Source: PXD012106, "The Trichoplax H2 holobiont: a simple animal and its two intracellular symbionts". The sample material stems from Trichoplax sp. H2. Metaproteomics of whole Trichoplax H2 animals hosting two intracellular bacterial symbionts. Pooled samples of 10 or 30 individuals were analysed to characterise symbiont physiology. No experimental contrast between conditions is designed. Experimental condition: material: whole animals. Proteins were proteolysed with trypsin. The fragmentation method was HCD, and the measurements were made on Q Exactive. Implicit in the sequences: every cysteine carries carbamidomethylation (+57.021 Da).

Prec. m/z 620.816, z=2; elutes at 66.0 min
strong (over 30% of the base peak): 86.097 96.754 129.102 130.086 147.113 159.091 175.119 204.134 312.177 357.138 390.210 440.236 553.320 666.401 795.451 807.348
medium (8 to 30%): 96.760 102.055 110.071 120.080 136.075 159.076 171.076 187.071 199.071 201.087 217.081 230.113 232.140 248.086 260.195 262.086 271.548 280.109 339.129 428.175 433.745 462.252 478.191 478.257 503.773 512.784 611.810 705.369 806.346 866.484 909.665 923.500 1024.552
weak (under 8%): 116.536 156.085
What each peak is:
y(1) +R	175.119
y(2) +H	312.177
y(3) +Q	440.236
y(4) +L	553.320
y(5) +I	666.401
y(6) +E	795.451
y(7) +A	866.484
y(7)(2+)	433.745
y(8) +G	923.500
y(8)(2+)	462.252
y(9) +T	1024.552
y(9)(2+)	512.784
b(2) +ES	217.081
y(9)-18(2+)	503.773
b(2)-18	199.071
b(4)-18	357.138
b(5)-18	428.175
a(1)	102.055
precursor-18(2+)	611.810
internal TG	159.076
internal AE	201.087
internal TGA	230.113
imm(L/I)	86.097
imm(H)	110.071
ID: ESTGAEILQHR [99%]
Modifications: none; Formula: C51H85N17O19; Cleavages seen: 9 of 10; Stretches of unproven order: E1-S2